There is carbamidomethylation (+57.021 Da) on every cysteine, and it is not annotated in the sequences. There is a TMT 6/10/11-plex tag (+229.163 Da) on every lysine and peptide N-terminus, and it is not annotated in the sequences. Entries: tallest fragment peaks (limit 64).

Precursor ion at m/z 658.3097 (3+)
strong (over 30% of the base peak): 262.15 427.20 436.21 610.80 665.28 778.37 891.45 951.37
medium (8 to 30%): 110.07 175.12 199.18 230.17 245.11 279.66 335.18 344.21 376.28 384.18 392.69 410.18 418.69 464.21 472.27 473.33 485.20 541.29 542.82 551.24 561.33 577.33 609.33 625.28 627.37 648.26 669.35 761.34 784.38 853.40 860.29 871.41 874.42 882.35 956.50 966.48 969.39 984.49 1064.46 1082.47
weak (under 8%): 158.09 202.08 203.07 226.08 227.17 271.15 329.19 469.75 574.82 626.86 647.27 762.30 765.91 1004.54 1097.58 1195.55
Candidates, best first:
1) NQS[Phospho]QDSLLLNSSDSR - very strong
Explained intensity: 62%
Bonds covered: 11 of 14
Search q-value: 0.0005
Protein: Pleckstrin homology-like domain family B member 1 (phldb2b, A0A8M9PXY1)
Residues: 304-318
Species: Danio rerio
Residues the ladder does not order: S3-D5, S12-D13
Annotation: y1 = 175.12, y2 = 262.15, y4 = 464.21, y5 = 551.24, y6 = 665.28, y7 = 778.37, y8 = 891.45, y9 = 1004.54, b1 = 344.21, b2 = 472.27, b5 = 882.35, b6 = 969.39, b7 = 1082.47, b8 = 1195.55, y1-NH3 = 158.09, y6-H2O = 647.27, y6-NH3 = 648.26, y7-NH3 = 761.34, y8-NH3 = 874.42, b3-H3PO4 = 541.29, b4-H3PO4 = 669.35, b5-H3PO4 = 784.38, b6-H3PO4 = 871.41, b6-H2O = 951.37, b7-H3PO4 = 984.49, b7-H2O = 1064.46, b8-H3PO4 = 1097.58, internal-LL-CO = 199.18, internal-NS = 202.08, internal-DS = 203.07, internal-LL = 227.17, intact tag = 230.17

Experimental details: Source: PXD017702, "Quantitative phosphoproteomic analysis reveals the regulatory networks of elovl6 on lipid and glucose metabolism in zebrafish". The sample analysed here came from Danio rerio. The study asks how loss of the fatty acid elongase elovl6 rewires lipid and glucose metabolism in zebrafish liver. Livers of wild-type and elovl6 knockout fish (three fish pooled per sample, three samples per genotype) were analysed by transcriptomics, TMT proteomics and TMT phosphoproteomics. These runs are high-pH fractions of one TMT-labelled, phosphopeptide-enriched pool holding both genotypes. Sample conditions: material: liver; extract: IMAC phosphopeptide enrichment; tmt mix: wild type and elovl6 knockout livers. The peptides result from digestion with trypsin. MS/MS on Q Exactive Plus, fragmentation by HCD.